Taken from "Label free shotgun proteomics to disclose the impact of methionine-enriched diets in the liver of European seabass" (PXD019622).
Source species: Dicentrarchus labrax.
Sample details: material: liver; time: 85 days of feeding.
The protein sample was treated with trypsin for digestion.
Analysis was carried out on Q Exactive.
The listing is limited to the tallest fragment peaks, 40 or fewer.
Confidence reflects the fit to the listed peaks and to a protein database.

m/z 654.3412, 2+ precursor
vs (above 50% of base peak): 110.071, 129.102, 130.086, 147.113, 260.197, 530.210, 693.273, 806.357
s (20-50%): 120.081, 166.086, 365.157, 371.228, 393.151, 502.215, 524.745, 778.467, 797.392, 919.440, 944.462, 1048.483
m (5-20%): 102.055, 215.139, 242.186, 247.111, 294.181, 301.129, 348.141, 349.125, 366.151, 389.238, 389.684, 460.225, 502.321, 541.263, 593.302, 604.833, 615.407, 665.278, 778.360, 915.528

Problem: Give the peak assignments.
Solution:
mz,ion
102.06,imm E
110.07,imm H
129.10,y1-H2O
130.09,y1-NH3
147.11,y1
242.19,y2-H2O
260.20,y2
301.13,internal HY
365.16,a4
371.23,y3-H2O
389.24,y3
393.15,b4
460.23,b8++
502.22,a5
502.32,y4
524.75,b9++
530.21,b5
615.41,y5
665.28,a6
693.27,b6
778.36,a7
778.47,y6
806.36,b7
915.53,y7
919.44,b8
1048.48,b9

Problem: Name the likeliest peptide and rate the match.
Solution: [Gln->pyro-Glu]-QGSHHYIIELK [very high]
Likely interfering peptide: NNHFGFGAGNFK [z=2] - y2 294.18, b3 366.15, y6 593.30, y8 797.39, y9 944.46